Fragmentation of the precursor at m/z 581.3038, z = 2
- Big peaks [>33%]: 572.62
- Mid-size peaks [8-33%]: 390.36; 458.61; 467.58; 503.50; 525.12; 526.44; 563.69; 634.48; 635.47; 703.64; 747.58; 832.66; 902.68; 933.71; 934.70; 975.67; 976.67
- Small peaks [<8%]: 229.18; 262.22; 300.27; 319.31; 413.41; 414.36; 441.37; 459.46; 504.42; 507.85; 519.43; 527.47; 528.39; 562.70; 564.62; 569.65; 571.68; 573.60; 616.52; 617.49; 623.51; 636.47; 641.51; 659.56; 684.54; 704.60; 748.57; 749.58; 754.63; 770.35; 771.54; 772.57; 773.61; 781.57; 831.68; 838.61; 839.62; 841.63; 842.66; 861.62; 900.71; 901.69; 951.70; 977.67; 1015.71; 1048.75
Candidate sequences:
#1 LDTESLLQDK | near certain, 99%
Calculated mass: 1160.5925 Da
Precursor error: +0.5 ppm
Intensity explained: 58%
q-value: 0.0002
Measured neutral mass: 1160.593 Da
Ions assigned:
m/z 390.36: y3
m/z 503.50: y4
m/z 616.52: y5
m/z 703.64: y6
m/z 832.66: y7
m/z 933.71: y8
m/z 467.58: y8^2
m/z 1048.75: y9
m/z 525.12: y9^2
m/z 659.56: b6
m/z 772.57: b7
m/z 900.71: b8
m/z 1015.71: b9
m/z 458.61: y8-H2O^2
m/z 441.37: b4-H2O
m/z 641.51: b6-H2O
m/z 754.63: b7-H2O
m/z 572.62: parent-H2O^2
m/z 504.42: y4 M+1
m/z 617.49: y5 M+1
m/z 704.60: y6 M+1
m/z 901.69: b8 M+1
m/z 934.70: y8 M+1

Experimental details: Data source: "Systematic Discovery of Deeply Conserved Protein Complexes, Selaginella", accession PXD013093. Taxon: Selaginella moellendorffii. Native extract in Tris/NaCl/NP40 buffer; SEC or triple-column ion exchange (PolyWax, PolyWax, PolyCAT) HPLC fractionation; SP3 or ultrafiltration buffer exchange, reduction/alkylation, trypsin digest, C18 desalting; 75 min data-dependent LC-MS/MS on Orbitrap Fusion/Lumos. Conditions of this sample: run type: fraction series; material: green tissue; extract: native protein extract, size exclusion chromatography; fraction: SEC fraction 23. The proteins had been digested by trypsin. MS instrument: Orbitrap Fusion Lumos. Fragment tolerance: 0.5 m/z.